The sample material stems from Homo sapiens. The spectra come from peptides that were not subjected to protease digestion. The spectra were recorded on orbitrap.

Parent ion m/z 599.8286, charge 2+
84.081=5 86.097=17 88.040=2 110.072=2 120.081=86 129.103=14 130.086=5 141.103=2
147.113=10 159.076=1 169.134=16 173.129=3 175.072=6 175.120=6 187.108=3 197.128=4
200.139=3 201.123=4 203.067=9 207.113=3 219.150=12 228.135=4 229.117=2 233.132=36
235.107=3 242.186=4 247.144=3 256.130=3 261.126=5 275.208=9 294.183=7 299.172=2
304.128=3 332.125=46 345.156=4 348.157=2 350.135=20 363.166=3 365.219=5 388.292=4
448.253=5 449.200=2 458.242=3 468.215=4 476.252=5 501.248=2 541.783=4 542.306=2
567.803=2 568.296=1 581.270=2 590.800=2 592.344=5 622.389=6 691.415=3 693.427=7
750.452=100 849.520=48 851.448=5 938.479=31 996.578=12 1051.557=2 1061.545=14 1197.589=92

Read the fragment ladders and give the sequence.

Precursor at m/z 599.8286 and 2+, hence neutral mass 1197.643 Da.

The y-ion series, read from the C-terminus, with a start of 19.018 (water plus a proton):
y1 147.113: +128.095 = K
y2 275.208: +128.095 = K
y3 388.292: +113.084 = L/I
y5 622.389: +234.097 = a gap that fits A + Y, or F + S, or H + P (order open)
y6 693.427: +71.038 = A
y7 750.452: +57.025 = G
y8 849.520: +99.068 = V
What is left from the last y ion to MH+: 349.13 = a gap that fits W + Y (order open)

b ions read from the N-terminal end; the starting point is a proton (1.007):
b2 203.067: +202.060 = a gap that fits A + M, or C + V, or D + S (order open)
b3 350.135: +147.068 = F
b4 449.200: +99.065 = V

So far the sequence reads (202.060 Da)FVGA(234.097 Da)LKK, with masses in place of the unread parts. I and L are not distinguished.

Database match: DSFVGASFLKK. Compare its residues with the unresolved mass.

202.060 Da is DS, whose residues add up to 202.059.
234.097 Da is SF, whose residues add up to 234.100.
The peptide's calculated mass is 1197.639 Da.

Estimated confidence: 99%
Peak labels:
84.081,imm. K-17
86.097,imm. L/I
88.040,a1
120.081,imm. F
129.103,y1-18
130.086,y1-17
147.113,y1
159.076,AS internal
175.072,a2
203.067,b2
207.113,SF-28 internal
219.150,FV-28 internal
228.135,VGA internal
235.107,SF internal
242.186,LK internal
247.144,FV internal
275.208,y2
332.125,b3-18
350.135,b3
363.166,GASF internal
388.292,y3
449.200,b4
622.389,y5
693.427,y6
750.452,y7
849.520,y8